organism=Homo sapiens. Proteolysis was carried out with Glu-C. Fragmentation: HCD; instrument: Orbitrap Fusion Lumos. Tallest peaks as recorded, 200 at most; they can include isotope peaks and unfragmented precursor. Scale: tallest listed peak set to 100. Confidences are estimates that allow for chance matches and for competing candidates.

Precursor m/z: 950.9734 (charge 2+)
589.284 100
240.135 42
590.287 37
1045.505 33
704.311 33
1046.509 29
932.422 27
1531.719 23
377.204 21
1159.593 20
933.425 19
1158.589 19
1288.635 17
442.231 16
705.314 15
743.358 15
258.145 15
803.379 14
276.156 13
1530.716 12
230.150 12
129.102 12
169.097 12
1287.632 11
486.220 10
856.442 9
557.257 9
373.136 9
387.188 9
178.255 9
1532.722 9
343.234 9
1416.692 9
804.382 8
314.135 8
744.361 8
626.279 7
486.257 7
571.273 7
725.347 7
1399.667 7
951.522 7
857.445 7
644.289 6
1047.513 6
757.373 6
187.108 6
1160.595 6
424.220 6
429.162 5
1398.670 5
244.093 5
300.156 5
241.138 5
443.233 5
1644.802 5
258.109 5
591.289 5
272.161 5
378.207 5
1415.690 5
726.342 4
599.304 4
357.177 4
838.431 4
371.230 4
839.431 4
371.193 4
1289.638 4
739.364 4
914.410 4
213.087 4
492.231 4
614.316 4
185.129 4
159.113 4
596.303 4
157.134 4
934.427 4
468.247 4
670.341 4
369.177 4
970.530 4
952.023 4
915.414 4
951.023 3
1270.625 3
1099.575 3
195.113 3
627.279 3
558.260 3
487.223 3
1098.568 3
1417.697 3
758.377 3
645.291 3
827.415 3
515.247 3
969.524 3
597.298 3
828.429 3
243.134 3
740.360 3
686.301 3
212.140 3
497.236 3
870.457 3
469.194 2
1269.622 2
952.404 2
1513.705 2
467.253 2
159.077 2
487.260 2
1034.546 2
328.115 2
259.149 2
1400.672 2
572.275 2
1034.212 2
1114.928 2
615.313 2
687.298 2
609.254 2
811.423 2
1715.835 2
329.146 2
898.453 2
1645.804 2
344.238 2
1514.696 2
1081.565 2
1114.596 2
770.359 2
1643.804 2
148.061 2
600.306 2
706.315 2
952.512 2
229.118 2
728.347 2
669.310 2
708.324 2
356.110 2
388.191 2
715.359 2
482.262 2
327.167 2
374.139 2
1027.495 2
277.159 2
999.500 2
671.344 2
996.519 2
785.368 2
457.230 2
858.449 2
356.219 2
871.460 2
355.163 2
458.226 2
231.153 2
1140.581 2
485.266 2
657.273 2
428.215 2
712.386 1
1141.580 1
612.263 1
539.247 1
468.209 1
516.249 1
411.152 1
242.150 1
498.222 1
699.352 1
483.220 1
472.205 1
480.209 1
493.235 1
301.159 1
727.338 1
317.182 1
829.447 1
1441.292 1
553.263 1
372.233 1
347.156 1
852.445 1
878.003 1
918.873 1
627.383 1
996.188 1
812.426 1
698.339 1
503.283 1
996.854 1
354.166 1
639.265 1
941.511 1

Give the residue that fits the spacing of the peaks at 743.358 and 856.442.
Observed 113.084, residue mass 113.084, matched to leucine or isoleucine (L/I).

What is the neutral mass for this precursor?
(m/z − 1.00728) × 2 = 1899.932 Da.

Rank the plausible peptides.
1. VSALDQEIIEVDPDTKE (secure)

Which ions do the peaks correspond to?
589.28: y5 | 240.14: b3-H2O | 590.29: y5 isotope | 1045.51: y9 | 704.31: y6 | 1046.51: y9 isotope | 932.42: y8 | 377.20: y3 | 1159.59: y10 isotope | 933.43: y8 isotope | 1158.59: y10 | 1288.64: y11 isotope | 442.23: PDTK internal | 705.31: y6 isotope | 743.36: b7 | 258.15: b3 | 803.38: y7 | 276.16: y2 | 1530.72: y13 | 230.15: a3 | 169.10: b2-H2O | 1287.63: y11 | 486.22: LDQE internal | 856.44: b8 | 373.14: DQE internal | 387.19: SALD internal | 343.23: a4 | 804.38: y7 isotope | 314.14: PDT internal | 744.36: b7 isotope | 486.26: b5 | 571.27: y5-H2O | 725.35: b7-H2O | 1399.67: y12-NH3 isotope | 857.45: b8 isotope | 1047.51: y9 2nd isotope | 187.11: b2 | 1160.60: y10 2nd isotope | 429.16: DPDT internal | 1398.67: y12-NH3 | 244.09: DQ internal | 300.16: ALD internal | 241.14: b3-H2O isotope | 443.23: PDTK internal isotope | 258.11: QE internal | 591.29: y5 2nd isotope | 272.16: SAL internal | 378.21: y3 isotope | 1415.69: y12 | 357.18: LDQ internal | 838.43: b8-H2O | 371.23: b4 | 839.43: b8-H2O isotope | 371.19: QEI internal | 1289.64: y11 2nd isotope | 914.41: y8-H2O | 213.09: DP internal | 492.23: y4 | 614.32: b6 | 185.13: AL internal | 159.11: a2 | 596.30: b6-H2O | 157.13: AL-CO internal | 934.43: y8 2nd isotope | 468.25: b5-H2O | 970.53: b9 isotope | 915.41: y8-H2O isotope | 1270.63: y11-H2O isotope | 1099.58: b10 isotope | 487.22: LDQE internal isotope | 1098.57: b10 | 969.52: b9 | 243.13: EI internal | 686.30: y6-H2O | 1269.62: y11-H2O | 1513.71: y13-NH3 | 159.08: SA internal | 487.26: b5 isotope | 328.12: DPD internal | 259.15: b3 isotope | 1400.67: y12-NH3 2nd isotope | 572.28: y5-H2O isotope | 687.30: y6-H2O isotope | 344.24: a4 isotope | 1514.70: y13-NH3 isotope | 1643.80: y14 | 148.06: y1 | 706.32: y6 2nd isotope | 229.12: LD internal | 388.19: SALD internal isotope | 715.36: a7 | 374.14: DQE internal isotope | 1027.50: y9-H2O | 277.16: y2 isotope | 785.37: y7-H2O | 457.23: IEVD internal | 858.45: b8 2nd isotope | 356.22: EII internal | 231.15: a3 isotope | 1140.58: y10-H2O | 428.22: ALDQ internal | 1141.58: y10-H2O isotope | 493.24: y4 isotope | 301.16: ALD internal isotope | 372.23: b4 isotope

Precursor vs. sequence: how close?
The error is +0.5 ppm relative to the theoretical m/z of 950.9729.

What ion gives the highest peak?
The signal at m/z 589.284 is annotated y5: the last 5 residues (PDTKE), charge 1+.

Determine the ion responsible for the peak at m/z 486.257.
The peak at m/z 486.257 is assigned to b5, which represents the first 5 residues (VSALD), charge 1+.

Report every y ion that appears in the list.
y1, y2, y3, y4, y5, y6, y7, y8, y9, y10, y11, y12, y13 and y14.